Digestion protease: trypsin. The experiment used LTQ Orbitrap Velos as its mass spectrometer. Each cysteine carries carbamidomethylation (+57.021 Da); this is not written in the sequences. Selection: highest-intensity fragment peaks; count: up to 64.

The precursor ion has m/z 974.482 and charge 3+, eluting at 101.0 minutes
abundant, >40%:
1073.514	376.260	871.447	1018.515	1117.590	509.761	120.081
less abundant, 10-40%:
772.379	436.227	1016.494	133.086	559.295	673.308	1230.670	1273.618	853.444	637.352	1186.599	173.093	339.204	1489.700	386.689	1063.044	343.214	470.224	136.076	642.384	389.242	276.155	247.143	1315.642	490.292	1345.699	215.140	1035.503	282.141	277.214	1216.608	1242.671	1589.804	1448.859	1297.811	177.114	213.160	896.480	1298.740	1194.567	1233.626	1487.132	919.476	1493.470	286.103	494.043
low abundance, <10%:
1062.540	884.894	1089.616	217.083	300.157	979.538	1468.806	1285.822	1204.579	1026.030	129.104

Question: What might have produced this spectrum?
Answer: RCGALDVVFVIDSSESIGYTN[Deamidated]FTLEK (very likely, 95%)

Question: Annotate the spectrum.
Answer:
  276.155 y2
  389.242 y3
  490.292 y4
  637.352 y5
  853.444 y7
  1016.494 y8
  1073.514 y9
  1186.599 y10
  1273.618 y11
  1489.700 y13
  673.308 b6
  772.379 b7
  386.689 b7(2+)
  871.447 b8
  436.227 b8(2+)
  1018.515 b9
  509.761 b9(2+)
  1117.590 b10
  559.295 b10(2+)
  1230.670 b11
  1345.699 b12
  129.104 y1-H2O
  213.160 internal-VI
  215.140 internal-TL
  217.083 internal-SE
  247.143 internal-VF
  300.157 internal-ALD
  120.081 imm F
  136.076 imm Y

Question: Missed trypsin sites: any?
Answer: 1 skipped, after R1.

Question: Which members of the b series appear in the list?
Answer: b6, b7, b8, b9, b10, b11 and b12.